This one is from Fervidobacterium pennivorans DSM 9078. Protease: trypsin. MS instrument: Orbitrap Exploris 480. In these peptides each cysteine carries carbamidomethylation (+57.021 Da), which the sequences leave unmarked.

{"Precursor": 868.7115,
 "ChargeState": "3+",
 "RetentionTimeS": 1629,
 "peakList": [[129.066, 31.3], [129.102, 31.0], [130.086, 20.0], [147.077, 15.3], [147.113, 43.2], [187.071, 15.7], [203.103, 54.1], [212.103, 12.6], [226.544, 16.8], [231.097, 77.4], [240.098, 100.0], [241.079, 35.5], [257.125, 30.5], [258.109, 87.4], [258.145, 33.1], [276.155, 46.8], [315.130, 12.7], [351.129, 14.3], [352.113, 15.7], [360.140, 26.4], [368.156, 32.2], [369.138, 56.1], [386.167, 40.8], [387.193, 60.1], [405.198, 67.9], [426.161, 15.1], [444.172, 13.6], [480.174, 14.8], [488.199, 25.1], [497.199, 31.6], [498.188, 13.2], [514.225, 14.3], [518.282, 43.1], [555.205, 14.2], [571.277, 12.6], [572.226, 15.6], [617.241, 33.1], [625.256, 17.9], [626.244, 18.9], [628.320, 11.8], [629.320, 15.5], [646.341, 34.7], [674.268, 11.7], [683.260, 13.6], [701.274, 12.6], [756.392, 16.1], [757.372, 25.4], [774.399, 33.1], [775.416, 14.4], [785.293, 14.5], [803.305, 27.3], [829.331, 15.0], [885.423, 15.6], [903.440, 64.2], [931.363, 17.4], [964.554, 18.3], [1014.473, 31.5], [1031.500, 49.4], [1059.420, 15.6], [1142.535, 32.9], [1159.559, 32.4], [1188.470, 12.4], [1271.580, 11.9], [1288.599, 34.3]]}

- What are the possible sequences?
    TEEQEGEQQEQEQQEQQIEEK [0.99]

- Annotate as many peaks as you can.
  147.113 [y1]; 276.155 [y2]; 405.198 [y3]; 203.103 [y3²⁺]; 518.282 [y4]; 646.341 [y5]; 774.399 [y6]; 903.440 [y7]; 1031.500 [y8]; 1159.559 [y9]; 1288.599 [y10]; 231.097 [b2]; 360.140 [b3]; 488.199 [b4]; 617.241 [b5]; 674.268 [b6]; 803.305 [b7]; 931.363 [b8]; 1059.420 [b9]; 1188.470 [b10]; 129.102 [y1-H2O]; 130.086 [y1-NH3]; 258.145 [y2-H2O]; 629.320 [y5-NH3]; 756.392 [y6-H2O]; 757.372 [y6-NH3]; 885.423 [y7-H2O]; 1014.473 [y8-NH3]; 1142.535 [y9-NH3]; 571.277 [y9-H2O²⁺]; 1271.580 [y10-NH3]; 785.293 [b7-H2O]; 187.071 [internal EG]; 240.098 [internal EQ-H2O]; 257.125 [internal QQ]; 258.109 [internal EQ]; 315.130 [internal QEG]; 368.156 [internal EQQ-H2O]; 386.167 [internal EQQ]; 444.172 [internal EQEG]; 514.225 [internal QQEQ]

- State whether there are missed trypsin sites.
  No missed cleavages.